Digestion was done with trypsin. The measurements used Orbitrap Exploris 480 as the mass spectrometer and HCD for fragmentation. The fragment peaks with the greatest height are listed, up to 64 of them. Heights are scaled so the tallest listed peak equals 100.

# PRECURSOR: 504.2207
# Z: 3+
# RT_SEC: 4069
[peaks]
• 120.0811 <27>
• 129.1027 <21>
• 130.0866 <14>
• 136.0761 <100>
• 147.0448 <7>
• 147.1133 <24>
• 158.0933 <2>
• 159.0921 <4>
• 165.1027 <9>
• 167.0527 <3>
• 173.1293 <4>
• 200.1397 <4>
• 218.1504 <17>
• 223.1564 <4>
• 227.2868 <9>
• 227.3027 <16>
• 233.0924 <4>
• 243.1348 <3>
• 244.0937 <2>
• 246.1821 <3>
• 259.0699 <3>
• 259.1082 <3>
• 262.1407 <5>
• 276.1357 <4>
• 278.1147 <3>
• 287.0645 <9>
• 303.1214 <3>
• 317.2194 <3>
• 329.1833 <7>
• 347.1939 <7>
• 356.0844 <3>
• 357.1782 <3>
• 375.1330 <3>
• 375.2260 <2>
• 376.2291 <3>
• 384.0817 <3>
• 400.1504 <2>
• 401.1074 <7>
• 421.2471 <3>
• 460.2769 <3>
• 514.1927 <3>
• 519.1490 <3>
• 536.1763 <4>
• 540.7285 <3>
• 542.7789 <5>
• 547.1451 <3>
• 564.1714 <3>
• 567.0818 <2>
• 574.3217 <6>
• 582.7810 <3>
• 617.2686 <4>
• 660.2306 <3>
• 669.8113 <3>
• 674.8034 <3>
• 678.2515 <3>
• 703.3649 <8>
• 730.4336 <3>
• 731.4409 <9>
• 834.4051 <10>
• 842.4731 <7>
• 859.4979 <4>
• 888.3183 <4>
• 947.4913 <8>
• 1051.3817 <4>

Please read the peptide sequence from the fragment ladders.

The precursor ion at m/z 504.2207 carries charge 3+, so its neutral mass is 1509.640 Da.

The y ladder begins at 19.018 (water plus a proton) and is read from the C-terminus:
y1 147.1133: +128.0955 = K
y2 218.1504: +71.0371 = A
y3 347.1939: +129.0435 = E
y4 460.2769: +113.0830 = L/I
y5 574.3217: +114.0448 = N
y6 703.3649: +129.0432 = E
y7 834.4051: +131.0402 = M
y8 947.4913: +113.0862 = L/I
Gap between the last y ion and the whole peptide (MH+): 563.16 = an unread stretch

b series from the N-terminal end, starting value H+ (1.007):
b2 278.1147: +277.1074 = maybe C(+45.99) + K, or N + Y; order not shown
b4 564.1714: +286.0567 = maybe C(+45.99) + H; order not shown
b 1051.3817: +487.2103 = an unread stretch

The steps fix (277.1074 Da)(286.0567 Da)LMENLEAK, where a mass stands for residues that they leave open. Leu and Ile weigh the same, so both are written L.

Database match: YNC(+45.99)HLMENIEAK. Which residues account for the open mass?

YN accounts for the 277.1074 gap (calc. 277.106).
C(+45.99)H accounts for the 286.0567 gap (calc. 286.056).
The peptide's calculated mass is 1509.641 Da.

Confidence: 0.99
Marked peaks: 136.0761: Imm-Y | 147.1133: y1+ | 129.1027: y1-H2O+ | 218.1504: y2+ | 130.0866: y1-NH3+ | 834.4051: y7+ | 287.0645: int(C(+45.99)H) | 947.4913: y8+ | 703.3649: y6+ | 347.1939: y3+ | 401.1074: int(NC(+45.99)H) | 329.1833: y3-H2O+ | 574.3217: y5+ | 542.7789: y9++ | 536.1763: a4+ | 200.1397: y2-H2O+ | 1051.3817: b8+ | 460.2769: y4+ | 259.0699: int(C(+45.99)H-CO) | 243.1348: int(IE) | 278.1147: b2+ | 514.1927: int(NC(+45.99)HL) | 375.1330: int(MEN) | 660.2306: b5-NH3+ | 357.1782: int(ENI) | 547.1451: b4-NH3+ | 564.1714: b4+ | 400.1504: int(C(+45.99)HL) | 244.0937: int(EN)